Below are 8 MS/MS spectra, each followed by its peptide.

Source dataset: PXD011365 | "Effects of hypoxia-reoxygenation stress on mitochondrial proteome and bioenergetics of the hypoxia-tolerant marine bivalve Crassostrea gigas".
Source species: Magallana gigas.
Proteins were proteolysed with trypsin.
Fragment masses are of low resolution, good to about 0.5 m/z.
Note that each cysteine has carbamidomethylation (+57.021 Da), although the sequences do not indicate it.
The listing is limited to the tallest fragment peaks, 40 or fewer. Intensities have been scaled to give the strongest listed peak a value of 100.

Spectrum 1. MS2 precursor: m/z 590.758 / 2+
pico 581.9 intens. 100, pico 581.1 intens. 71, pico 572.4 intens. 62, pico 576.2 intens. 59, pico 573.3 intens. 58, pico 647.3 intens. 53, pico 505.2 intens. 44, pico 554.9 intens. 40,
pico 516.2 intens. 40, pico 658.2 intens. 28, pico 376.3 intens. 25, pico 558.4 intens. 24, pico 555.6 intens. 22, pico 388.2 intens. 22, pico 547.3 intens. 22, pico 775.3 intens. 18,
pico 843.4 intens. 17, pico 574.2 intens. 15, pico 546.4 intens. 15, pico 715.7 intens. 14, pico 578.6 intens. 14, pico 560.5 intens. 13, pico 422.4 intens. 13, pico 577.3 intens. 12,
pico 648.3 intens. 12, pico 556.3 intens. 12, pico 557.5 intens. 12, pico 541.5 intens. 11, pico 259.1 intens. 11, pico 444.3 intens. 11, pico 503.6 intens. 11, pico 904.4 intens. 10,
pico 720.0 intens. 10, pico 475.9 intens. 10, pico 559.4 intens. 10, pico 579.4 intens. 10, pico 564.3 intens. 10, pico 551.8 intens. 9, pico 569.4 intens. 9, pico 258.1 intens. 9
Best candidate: EFEQAAENDK
Estimated confidence: 99%
Other possibilities: none close
Annotated peaks: 376.3 [y3], 505.2 [y4], 576.2 [y5], 647.3 [y6], 775.3 [y7], 904.4 [y8], 259.1 [b2-18], 516.2 [b4-18], 658.2 [b6-18], 388.2 [b3-18 or y7(2+)], 581.9 [precursor-18(2+)], 577.3 [y5 13C], 648.3 [y6 13C]

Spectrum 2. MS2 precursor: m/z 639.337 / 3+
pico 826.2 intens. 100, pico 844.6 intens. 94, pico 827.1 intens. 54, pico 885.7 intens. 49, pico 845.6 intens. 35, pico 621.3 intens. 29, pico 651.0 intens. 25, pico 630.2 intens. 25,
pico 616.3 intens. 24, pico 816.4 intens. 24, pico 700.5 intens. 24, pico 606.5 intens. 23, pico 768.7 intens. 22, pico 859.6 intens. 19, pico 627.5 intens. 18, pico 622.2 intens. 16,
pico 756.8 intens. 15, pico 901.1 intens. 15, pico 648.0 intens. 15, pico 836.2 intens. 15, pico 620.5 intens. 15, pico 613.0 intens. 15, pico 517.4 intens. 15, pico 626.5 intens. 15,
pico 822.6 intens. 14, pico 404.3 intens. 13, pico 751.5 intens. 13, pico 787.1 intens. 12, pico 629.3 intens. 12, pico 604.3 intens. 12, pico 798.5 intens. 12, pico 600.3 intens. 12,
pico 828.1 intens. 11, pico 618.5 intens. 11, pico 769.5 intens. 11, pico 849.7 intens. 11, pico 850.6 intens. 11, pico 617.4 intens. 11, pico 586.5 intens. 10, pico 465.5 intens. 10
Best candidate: TGLQEASEIQNEVISAVK
Estimated confidence: 90%
Other possibilities: none close
Annotated peaks: 404.3 [y4], 517.4 [y5], 616.3 [y6], 859.6 [y8], 600.3 [b6], 816.4 [b8], 465.5 [b9(2+)], 586.5 [b11(2+)], 651.0 [b12(2+)], 700.5 [b13(2+)], 756.8 [b14(2+)], 836.2 [b16(2+)], 885.7 [b17(2+)], 798.5 [b8-18], 617.4 [y6 13C]

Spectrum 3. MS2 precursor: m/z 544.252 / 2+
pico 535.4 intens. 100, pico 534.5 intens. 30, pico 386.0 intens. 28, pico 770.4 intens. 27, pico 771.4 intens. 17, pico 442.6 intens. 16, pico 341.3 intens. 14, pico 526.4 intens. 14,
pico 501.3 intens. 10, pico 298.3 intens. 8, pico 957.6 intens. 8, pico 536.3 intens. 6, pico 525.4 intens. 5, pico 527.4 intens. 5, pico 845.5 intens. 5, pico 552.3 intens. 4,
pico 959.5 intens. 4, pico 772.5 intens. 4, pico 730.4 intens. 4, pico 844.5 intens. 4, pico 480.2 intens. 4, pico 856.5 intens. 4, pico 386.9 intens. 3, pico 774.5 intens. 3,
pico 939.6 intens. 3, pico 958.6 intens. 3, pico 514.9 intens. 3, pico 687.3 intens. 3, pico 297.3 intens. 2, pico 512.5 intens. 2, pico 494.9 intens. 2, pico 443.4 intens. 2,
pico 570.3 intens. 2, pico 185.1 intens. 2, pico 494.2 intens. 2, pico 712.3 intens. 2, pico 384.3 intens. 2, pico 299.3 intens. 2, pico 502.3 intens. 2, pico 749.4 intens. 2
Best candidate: QGQSWCPPK
Estimated confidence: 99%
Other possibilities: none close
Annotated peaks: 341.3 [y3], 501.3 [y4], 687.3 [y5], 774.5 [y6], 959.5 [y8], 480.2 [y8(2+)], 844.5 [b7], 297.3 [b3-17], 384.3 [b4-17], 570.3 [b5-17], 730.4 [b6-17], 535.4 [precursor-18(2+)], 502.3 [y4 13C]

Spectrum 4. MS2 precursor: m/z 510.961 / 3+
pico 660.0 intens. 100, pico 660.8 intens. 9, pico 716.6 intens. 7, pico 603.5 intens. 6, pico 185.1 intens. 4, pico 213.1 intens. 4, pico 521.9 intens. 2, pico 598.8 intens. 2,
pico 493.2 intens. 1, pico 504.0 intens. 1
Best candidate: VILYHALENLFAK
Estimated confidence: 90%
Other possibilities: none close
Annotated peaks: 521.9 [y9(2+)], 603.5 [y10(2+)], 660.0 [y11(2+)], 716.6 [y12(2+)], 213.1 [b2], 185.1 [a2]

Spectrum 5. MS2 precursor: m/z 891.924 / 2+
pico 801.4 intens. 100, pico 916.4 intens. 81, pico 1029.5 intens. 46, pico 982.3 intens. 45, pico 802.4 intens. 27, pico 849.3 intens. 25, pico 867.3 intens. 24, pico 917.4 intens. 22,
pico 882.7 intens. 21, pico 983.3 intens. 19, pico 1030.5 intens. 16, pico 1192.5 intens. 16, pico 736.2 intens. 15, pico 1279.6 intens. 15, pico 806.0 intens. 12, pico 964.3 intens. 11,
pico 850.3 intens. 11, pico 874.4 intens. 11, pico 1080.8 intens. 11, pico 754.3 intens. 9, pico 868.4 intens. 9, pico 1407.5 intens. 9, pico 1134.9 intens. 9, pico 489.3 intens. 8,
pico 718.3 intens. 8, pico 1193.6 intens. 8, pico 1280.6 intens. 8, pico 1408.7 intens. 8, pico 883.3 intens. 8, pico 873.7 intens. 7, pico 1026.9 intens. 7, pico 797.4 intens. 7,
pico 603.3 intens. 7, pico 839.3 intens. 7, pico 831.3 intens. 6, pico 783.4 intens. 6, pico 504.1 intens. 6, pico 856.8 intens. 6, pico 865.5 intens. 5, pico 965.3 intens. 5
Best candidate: TASDESYLDPTNLQTK
Estimated confidence: 99%
Other possibilities: none close
Annotated peaks: 489.3 [y4], 603.3 [y5], 801.4 [y7], 916.4 [y8], 1029.5 [y9], 1192.5 [y10], 1279.6 [y11], 806.0 [y14(2+)], 504.1 [b5], 754.3 [b7], 867.3 [b8], 982.3 [b9], 1407.5 [b13], 783.4 [y7-18], 736.2 [b7-18], 849.3 [b8-18], 964.3 [b9-18], 839.3 [a8], 882.7 [precursor-18(2+)], 802.4 [y7 13C], 850.3 [b8-18 13C], 868.4 [b8 13C], 917.4 [y8 13C], 965.3 [b9-18 13C], 983.3 [b9 13C], 1030.5 [y9 13C], 1193.6 [y10 13C], 1280.6 [y11 13C]

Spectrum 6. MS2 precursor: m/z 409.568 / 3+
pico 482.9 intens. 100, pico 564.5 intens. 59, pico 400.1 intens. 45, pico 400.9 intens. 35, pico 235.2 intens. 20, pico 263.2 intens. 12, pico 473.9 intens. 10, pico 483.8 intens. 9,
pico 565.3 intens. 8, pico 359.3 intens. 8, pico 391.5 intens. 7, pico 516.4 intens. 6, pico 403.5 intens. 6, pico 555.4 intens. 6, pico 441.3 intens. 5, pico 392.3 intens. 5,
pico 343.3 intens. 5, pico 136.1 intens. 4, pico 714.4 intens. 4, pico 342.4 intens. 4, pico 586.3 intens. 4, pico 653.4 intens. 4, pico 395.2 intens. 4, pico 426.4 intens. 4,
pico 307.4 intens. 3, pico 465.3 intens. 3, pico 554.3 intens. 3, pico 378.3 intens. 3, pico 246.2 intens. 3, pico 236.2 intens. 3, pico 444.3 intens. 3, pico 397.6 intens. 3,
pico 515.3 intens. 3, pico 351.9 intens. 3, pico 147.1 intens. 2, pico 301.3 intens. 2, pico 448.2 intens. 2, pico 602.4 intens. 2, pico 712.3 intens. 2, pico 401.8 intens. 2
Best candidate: VYIHGAAATPVK
Estimated confidence: 99%
Other possibilities: none close
Annotated peaks: 147.1 [y1], 246.2 [y2], 343.3 [y3], 444.3 [y4], 515.3 [y5], 586.3 [y6], 714.4 [y8], 482.9 [y10(2+)], 564.5 [y11(2+)], 263.2 [b2], 712.3 [b7], 473.9 [y10-18(2+)], 235.2 [a2], 136.1 [imm Y]

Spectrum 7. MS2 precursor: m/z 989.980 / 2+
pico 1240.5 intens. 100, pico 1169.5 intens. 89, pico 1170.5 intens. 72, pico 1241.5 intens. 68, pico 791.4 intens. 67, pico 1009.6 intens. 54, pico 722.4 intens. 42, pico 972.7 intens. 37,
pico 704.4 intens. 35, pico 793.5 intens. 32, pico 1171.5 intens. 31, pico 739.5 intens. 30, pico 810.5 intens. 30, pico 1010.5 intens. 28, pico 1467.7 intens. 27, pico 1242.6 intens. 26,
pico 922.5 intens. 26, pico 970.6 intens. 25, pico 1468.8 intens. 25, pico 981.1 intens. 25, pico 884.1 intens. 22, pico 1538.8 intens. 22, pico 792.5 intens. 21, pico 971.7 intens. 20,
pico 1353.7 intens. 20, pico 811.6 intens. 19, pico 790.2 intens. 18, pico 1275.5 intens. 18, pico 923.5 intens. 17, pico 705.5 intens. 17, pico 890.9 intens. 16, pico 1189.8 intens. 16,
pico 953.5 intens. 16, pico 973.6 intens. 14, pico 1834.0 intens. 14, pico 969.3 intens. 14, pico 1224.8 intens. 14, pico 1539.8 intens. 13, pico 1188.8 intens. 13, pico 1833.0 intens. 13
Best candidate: LVEVANLACSMSSNAEGVK
Estimated confidence: 99%
Other possibilities: none close
Annotated peaks: 704.4 [y7], 791.4 [y8], 922.5 [y9], 1009.6 [y10], 1169.5 [y11], 1240.5 [y12], 1353.7 [y13], 1467.7 [y14], 1538.8 [y15], 884.1 [y17(2+)], 739.5 [b7], 810.5 [b8], 970.6 [b9], 1188.8 [b11], 1275.5 [b12], 1833.0 [b18], 722.4 [b7-17], 793.5 [b8-17], 953.5 [b9-17], 981.1 [precursor-18(2+)], 705.5 [y7 13C], 811.6 [b8 13C], 923.5 [y9 13C], 1010.5 [y10 13C], 1170.5 [y11 13C], 1241.5 [y12 13C], 1468.8 [y14 13C], 1539.8 [y15 13C], 1834.0 [b18 13C]

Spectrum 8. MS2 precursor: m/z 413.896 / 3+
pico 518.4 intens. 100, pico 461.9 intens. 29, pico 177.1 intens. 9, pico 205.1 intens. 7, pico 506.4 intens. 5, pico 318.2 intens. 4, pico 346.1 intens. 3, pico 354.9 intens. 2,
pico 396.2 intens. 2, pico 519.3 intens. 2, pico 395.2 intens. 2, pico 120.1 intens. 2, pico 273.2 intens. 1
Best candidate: GFIVDLYEKR
Estimated confidence: 90%
Other possibilities: none close
Annotated peaks: 354.9 [y5(2+)], 461.9 [y7(2+)], 518.4 [y8(2+)], 205.1 [b2], 318.2 [b3], 177.1 [a2], 120.1 [imm F]